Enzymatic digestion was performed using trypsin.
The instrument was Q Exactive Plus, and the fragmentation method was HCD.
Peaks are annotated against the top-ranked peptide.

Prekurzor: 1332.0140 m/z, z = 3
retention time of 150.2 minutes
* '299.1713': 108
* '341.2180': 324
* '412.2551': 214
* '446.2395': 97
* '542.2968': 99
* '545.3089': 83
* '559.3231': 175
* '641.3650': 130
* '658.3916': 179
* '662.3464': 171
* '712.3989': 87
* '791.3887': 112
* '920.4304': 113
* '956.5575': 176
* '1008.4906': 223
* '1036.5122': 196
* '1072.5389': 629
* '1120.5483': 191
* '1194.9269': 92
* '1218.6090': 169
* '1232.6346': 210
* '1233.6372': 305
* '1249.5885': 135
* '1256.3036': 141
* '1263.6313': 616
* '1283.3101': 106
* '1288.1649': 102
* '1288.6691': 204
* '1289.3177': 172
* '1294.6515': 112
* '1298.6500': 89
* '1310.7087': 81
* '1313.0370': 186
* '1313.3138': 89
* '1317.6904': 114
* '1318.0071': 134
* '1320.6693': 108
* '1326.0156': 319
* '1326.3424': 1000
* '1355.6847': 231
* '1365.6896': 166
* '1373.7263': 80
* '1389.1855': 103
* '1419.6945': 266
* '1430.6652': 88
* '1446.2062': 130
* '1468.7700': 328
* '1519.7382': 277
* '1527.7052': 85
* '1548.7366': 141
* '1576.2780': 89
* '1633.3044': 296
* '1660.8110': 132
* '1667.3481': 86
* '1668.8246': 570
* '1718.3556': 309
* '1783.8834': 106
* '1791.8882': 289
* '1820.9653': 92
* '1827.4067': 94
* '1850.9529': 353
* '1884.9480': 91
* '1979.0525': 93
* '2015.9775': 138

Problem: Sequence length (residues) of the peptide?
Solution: Length: 35 residues.

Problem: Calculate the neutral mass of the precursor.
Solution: 3993.020 Da, found by subtracting 1.00728 from the m/z and multiplying the difference by 3.

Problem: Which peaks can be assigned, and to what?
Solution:
662.3464	y5+
791.3887	y6+ +E
920.4304	y7+ +E
1120.5483	y9+ +SI
1249.5885	y10+ +E
1419.6945	y12+ +GL
1548.7366	y13+ +E
2015.9775	y17+
1008.4906	y17++
1072.5389	y18++ +K
1263.6313	y22++
1389.1855	y24++ +NH
1446.2062	y25++ +N
1519.7382	y26++ +F
1576.2780	y27++ +L
1633.3044	y28++ +N
1668.8246	y29++ +A
1718.3556	y30++ +V
1791.8882	y31++ +F
1827.4067	y32++ +A
1218.6090	y32+++
1256.3036	y33+++ +L
341.2180	b3+ +LNL
412.2551	b4+ +A
559.3231	b5+ +F
658.3916	b6+ +V
956.5575	b9+ +ANL
1468.7700	b13+
1850.9529	b17+
1979.0525	b18+ +K
1288.1649	b23++
542.2968	b5-NH3+
641.3650	b6-NH3+
712.3989	b7-NH3+
1326.0156	parent-H2O+++
1326.3424	parent-NH3+++
299.1713	int. NLA
446.2395	int. NLAF
1288.6691	b23++ iso1

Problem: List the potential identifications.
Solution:
- LNLAFVANLFNNHPGLDKPEQIEGLESIEETREEK, 99%